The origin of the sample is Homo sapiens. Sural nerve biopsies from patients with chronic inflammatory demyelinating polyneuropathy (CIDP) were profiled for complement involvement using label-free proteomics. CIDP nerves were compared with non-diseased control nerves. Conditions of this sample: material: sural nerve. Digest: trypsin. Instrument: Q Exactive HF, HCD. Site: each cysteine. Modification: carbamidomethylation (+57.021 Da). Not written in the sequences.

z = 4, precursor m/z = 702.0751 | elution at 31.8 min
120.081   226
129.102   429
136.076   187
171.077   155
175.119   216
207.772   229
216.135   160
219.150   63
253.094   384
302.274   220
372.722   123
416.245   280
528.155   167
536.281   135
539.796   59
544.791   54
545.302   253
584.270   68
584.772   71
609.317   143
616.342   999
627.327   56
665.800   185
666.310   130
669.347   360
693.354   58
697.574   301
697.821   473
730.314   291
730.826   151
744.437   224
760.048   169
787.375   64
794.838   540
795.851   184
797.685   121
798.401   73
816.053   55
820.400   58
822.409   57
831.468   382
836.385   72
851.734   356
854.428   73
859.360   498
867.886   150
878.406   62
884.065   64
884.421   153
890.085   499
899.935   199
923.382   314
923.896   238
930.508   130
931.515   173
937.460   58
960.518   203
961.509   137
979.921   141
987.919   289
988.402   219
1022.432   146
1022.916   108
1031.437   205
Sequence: HDCDLLREQYEEEQESKAELQR
Assignment confidence: 99%
Formula: C115H181N35O45S | Error: +1.5 ppm | Matched intensity: 65% | Backbone bonds with an ion: 15 of 21 | Species: Homo sapiens | Precursor neutral mass: 2804.271 Da
Annotation: 175.12 (y1 +R), 545.30 (y4 +ELQ), 616.34 (y5 +A), 744.44 (y6 +K), 372.72 (y6²⁺), 831.47 (y7 +S), 416.25 (y7²⁺), 960.52 (y8 +E), 544.79 (y9²⁺ +Q), 609.32 (y10²⁺ +E), 760.05 (y18³⁺), 798.40 (y19³⁺ +D), 851.73 (y20³⁺ +C), 890.09 (y21³⁺ +D), 253.09 (b2 +HD), 528.16 (b4 +CD), 584.27 (b9²⁺), 665.80 (b10²⁺ +Y), 730.31 (b11²⁺ +E), 794.84 (b12²⁺ +E), 859.36 (b13²⁺ +E), 923.38 (b14²⁺ +Q), 987.92 (b15²⁺ +E), 1031.44 (b16²⁺ +S), 536.28 (y9-NH3²⁺), 1022.43 (b8-NH3), 1022.92 (b16-NH3²⁺), 697.57 (p-H2O⁴⁺), 697.82 (p-NH3⁴⁺), 216.14 (SK internal), 136.08 (imm. Y), 584.77 (b9²⁺ M+1)